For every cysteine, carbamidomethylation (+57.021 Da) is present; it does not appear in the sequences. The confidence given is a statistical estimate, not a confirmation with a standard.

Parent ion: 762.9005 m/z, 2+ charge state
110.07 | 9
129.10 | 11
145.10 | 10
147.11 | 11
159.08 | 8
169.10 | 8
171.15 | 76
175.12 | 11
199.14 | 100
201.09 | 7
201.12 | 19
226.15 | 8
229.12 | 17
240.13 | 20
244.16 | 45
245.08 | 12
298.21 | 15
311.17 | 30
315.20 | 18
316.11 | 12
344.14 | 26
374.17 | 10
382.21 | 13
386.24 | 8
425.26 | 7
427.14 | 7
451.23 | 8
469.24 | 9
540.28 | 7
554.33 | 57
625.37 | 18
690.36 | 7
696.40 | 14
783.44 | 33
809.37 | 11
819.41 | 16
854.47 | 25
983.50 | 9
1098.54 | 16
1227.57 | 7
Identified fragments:
| m/z | ion |
|---|---|
| 147.11 | y1 +K |
| 244.16 | y2 +P |
| 315.20 | y3 +A |
| 386.24 | y4 +A |
| 554.33 | y6 +PA |
| 625.37 | y7 +A |
| 696.40 | y8 +A |
| 783.44 | y9 +S |
| 854.47 | y10 +A |
| 1098.54 | y12 +DE |
| 199.14 | b2 +VV |
| 298.21 | b3 +V |
| 129.10 | y1-H2O |
| 226.15 | y2-H2O |
| 171.15 | a2 |
| 159.08 | int. AS |
| 169.10 | int. AP |
| 201.09 | int. EA |
| 201.12 | int. VE-CO |
| 229.12 | int. VE |
| 240.13 | int. AAP |
| 245.08 | int. ED |
| 311.17 | int. AAPA |
| 316.11 | int. DEA |
| 344.14 | int. VED |
Hits:
1) VVVEDEASAAPAAAPK (prob. 99%)
PTMs: none
Error: +2.2 ppm
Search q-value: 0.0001
Protein: DnaJ domain-containing protein (NCU06052, Q7S4Z8)
Residues: 165-180
Stretches of unproven order: D5-E6, P11-A12

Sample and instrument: Organism of origin: Neurospora crassa. Conditions of this sample: strain: FGSC 2489; genotype: wild type; medium: Vogel's salts, pre-grown on 2% sucrose; treatment: glucomannodextrins; dose: 2 mM; time: 2 minute. Protease: trypsin. Mass spectrometer used: Q Exactive.